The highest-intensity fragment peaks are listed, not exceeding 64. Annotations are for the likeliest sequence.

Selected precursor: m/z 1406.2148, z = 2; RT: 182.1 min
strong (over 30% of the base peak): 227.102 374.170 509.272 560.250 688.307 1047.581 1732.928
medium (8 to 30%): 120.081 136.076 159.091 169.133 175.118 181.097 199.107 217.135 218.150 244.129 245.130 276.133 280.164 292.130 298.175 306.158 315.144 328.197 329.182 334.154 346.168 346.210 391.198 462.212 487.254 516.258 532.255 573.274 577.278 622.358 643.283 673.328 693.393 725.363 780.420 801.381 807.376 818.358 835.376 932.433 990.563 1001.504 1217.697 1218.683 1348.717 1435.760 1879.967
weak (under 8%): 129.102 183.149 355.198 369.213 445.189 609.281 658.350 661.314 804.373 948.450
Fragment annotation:
- 218.15: y2+ +AK
- 346.21: y3+ +Q
- 509.27: y4+ +Y
- 622.36: y5+ +I
- 693.39: y6+ +A
- 780.42: y7+ +S
- 990.56: y9+ +PL
- 1047.58: y10+ +G
- 1217.70: y12+ +GL
- 1348.72: y13+ +M
- 1435.76: y14+ +S
- 1732.93: y17+ +PTV
- 245.13: b2+ +LM
- 804.37: b6+
- 932.43: b7+ +Q
- 129.10: y1-H2O+
- 328.20: y3-H2O+
- 329.18: y3-NH3+
- 217.14: a2+
- 280.16: PTV-H2O internal
- 298.18: PTV internal
- 355.20: GPLS internal
- 369.21: PLSA internal
- 374.17: PEF internal
- 462.21: FWQ internal
- 560.25: PEFW internal
- 573.27: PTVSMG internal
- 609.28: FWQF internal
- 688.31: PEFWQ internal
- 835.38: PEFWQF internal
- 120.08: F immonium
- 136.08: Y immonium
- 159.09: W immonium
Putative peptide: LMPEFWQFPTVSMGLGPLSAIYQAK
Confidence: very strong, 98%
Calculated mass: 2810.4176 Da
Precursor mass error: -0.9 ppm
Explained intensity: 60%
Protein match: Pyruvate dehydrogenase E1 component (aceE, B4F0Y8)
Residues: 184-208
Measured neutral mass: 2810.415 Da

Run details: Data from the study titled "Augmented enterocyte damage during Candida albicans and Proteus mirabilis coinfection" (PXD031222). Organisms in this study: Candida albicans and Proteus mirabilis HI4320. Experimental condition: strain: HI4320; medium: KBM cell culture medium; treatment: none (unconditioned medium); time: 5 h. Digest: trypsin. The instrument in this experiment was Q Exactive HF.